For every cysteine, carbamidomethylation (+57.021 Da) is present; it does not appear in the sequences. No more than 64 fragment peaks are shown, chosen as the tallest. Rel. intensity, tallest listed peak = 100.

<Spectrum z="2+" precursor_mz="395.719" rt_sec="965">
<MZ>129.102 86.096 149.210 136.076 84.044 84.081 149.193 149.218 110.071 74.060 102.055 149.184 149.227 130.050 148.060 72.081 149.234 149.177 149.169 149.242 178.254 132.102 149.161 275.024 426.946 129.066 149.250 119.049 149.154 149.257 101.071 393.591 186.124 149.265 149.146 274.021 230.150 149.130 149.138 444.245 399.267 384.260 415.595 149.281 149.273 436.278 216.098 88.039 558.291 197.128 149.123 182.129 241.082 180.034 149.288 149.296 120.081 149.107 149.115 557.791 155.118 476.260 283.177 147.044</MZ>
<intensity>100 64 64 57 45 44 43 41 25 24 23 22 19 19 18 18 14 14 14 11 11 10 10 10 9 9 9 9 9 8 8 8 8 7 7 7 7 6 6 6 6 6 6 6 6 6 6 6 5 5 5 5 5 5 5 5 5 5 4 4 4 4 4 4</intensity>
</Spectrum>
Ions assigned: none made
Sequence: no confident match
Precursor neutral mass: 789.423 Da

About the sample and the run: Sample: Homo sapiens. Sample conditions: material: cell lysate affinity pull-down; extract: anti-HA pull-down. The peptides come from proteins digested with Glu-C. Instrument = Orbitrap Fusion Lumos; fragmentation = HCD.